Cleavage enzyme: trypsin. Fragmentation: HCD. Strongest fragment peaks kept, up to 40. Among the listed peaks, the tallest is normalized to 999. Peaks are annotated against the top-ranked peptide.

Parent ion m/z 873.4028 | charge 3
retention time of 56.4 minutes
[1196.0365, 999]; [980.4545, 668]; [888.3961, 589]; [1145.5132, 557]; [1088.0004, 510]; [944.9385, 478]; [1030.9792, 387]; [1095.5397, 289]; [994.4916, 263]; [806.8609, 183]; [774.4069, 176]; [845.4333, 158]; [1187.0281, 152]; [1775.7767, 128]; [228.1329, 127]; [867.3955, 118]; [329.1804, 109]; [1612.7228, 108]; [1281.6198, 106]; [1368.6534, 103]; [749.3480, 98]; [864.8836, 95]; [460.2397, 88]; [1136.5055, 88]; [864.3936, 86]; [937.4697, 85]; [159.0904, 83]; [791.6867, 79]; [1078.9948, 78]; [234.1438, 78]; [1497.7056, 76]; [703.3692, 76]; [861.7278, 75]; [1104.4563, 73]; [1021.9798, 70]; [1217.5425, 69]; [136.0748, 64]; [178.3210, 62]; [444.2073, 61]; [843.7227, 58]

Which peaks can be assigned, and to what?
y2 +SK (234.1438), y4 +PE (460.2397), y6 +SR (703.3692), y7 +A (774.4069), y8 +Y (937.4697), y9 +G (994.4916), y10 +T (1095.5397), y11 +W (1281.6198), y12 +S (1368.6534), y13 +E (1497.7056), y13^2 (749.3480), y14 +D (1612.7228), y14^2 (806.8609), y15 +Y (1775.7767), y15^2 (888.3961), y16^2 +I (944.9385), y17^2 +A (980.4545), y18^2 +T (1030.9792), y19^2 +N (1088.0004), y20^2 +D (1145.5132), y21^2 +T (1196.0365), b3 +AGV (228.1329), b4 +T (329.1804), b5 +D (444.2073), y18-H2O^2 (1021.9798), y19-H2O^2 (1078.9948), y20-H2O^2 (1136.5055), y21-H2O^2 (1187.0281), prec-H2O^3 (867.3955), Imm-Y (136.0748), Imm-W (159.0904)

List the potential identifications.
AGVTDNTAIYDESWTGYASRPESK
Estimated confidence: firm, 99%
Lower-ranked matches: none